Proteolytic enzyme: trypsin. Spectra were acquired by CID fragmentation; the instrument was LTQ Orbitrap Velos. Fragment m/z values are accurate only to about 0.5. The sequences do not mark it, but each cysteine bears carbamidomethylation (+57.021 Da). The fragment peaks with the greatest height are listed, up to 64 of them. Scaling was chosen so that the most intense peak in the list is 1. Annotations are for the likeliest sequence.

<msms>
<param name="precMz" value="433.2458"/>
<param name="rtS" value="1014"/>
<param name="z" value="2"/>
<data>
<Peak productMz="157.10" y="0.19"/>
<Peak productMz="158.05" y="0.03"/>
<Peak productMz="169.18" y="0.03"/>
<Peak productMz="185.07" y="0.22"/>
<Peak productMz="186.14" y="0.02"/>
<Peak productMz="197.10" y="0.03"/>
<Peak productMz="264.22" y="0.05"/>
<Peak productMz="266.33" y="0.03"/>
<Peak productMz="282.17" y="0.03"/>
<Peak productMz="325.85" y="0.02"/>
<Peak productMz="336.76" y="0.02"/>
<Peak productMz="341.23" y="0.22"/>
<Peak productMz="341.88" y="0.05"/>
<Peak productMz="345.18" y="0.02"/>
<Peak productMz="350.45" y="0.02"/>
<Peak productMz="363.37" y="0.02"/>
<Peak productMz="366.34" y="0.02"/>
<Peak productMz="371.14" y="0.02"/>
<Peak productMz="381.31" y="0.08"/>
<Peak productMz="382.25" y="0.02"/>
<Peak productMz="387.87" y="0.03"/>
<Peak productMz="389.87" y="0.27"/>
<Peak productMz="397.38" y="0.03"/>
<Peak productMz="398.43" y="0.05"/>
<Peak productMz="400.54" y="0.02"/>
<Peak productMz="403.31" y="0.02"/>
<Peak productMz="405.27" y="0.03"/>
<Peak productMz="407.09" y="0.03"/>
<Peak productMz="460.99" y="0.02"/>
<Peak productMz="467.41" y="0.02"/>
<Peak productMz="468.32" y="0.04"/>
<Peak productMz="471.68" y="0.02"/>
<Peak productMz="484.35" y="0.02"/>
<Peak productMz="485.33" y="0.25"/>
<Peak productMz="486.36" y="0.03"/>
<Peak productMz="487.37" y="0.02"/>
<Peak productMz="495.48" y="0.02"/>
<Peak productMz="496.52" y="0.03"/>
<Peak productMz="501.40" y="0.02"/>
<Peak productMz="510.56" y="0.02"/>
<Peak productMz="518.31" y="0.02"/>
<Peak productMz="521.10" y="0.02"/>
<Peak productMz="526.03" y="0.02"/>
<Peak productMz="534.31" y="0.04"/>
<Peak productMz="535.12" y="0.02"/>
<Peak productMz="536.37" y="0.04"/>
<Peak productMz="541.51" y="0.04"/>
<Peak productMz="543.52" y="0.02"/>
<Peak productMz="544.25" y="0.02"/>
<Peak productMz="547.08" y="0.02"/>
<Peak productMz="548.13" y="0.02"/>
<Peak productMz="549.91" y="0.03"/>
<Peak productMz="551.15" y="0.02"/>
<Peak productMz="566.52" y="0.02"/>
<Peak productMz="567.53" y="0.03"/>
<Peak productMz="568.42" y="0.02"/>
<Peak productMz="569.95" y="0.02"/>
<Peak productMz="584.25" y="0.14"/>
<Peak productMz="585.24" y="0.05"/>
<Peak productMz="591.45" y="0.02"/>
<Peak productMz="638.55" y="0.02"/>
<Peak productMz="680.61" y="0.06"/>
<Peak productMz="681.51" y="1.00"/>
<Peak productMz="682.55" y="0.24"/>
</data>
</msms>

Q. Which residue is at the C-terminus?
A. That is arginine (R).

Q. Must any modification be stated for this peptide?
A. The answer is yes: a heavy SILAC label on R8.

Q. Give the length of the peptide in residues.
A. 8 residues long.

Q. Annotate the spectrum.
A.
m/z 398.43: y(3)
m/z 485.33: y(4)
m/z 584.25: y(5)
m/z 681.51: y(6)
m/z 341.23: y(6)^2
m/z 389.87: y(7)^2
m/z 264.22: b(3)-H2O
m/z 157.10: a(2)
m/z 185.07: b(2) or y(1)
m/z 486.36: y(4)+i
m/z 585.24: y(5)+i
m/z 682.55: y(6)+i

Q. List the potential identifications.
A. SPPVSVNR(+10)
Match confidence: 99%